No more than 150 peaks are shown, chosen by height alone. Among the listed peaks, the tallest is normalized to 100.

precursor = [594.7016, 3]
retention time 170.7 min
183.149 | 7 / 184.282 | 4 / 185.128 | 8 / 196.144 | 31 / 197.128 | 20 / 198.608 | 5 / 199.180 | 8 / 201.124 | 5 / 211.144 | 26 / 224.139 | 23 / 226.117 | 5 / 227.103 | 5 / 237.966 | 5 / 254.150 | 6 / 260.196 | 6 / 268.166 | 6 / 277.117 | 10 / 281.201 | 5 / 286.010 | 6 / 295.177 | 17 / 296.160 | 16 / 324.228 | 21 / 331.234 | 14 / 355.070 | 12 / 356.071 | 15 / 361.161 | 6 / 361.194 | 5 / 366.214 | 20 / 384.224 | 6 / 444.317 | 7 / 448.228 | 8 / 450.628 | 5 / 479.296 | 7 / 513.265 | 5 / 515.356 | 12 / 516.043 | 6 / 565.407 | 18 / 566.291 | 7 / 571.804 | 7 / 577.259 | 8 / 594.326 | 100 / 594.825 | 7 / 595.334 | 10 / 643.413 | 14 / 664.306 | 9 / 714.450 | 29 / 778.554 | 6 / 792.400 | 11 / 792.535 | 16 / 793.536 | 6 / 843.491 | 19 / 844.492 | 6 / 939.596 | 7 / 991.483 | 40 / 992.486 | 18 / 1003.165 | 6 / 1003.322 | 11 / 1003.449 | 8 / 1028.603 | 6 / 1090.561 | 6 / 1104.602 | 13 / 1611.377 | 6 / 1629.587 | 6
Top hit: KLPIIIGGFEAQAIALK (0.99)
PTMs: none
Chemical formula: C85H144N20O21
Theoretical neutral mass: 1781.0815 Da
Mass error: +0.8 ppm
Share of listed intensity explained: 25%
Bond coverage: 10 of 16
Precursor neutral mass: 1781.083 Da
Order not shown by the fragments: K1-I5, L16-K17
Explained peaks: 260.196 [y2 +LK] | 331.234 [y3 +A] | 444.317 [y4 +I] | 515.356 [y5 +A] | 643.413 [y6 +Q] | 714.450 [y7 +A] | 843.491 [y8 +E] | 1104.602 [y11 +GGF] | 565.407 [b5] | 792.535 [b8 +IGG] | 939.596 [b9 +F] | 324.228 [int LPI] | 384.224 [int AQAI] | 793.536 [b8 M+1] | 844.492 [y8 M+1]

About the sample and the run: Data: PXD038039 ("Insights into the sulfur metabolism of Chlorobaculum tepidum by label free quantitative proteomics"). Sampled organism(s): Chlorobaculum tepidum TLS. Recorded for this sample: material: whole cell lysate; time: 20 hours post incubation. Proteins were cut into peptides with trypsin. Precursors were fragmented using HCD.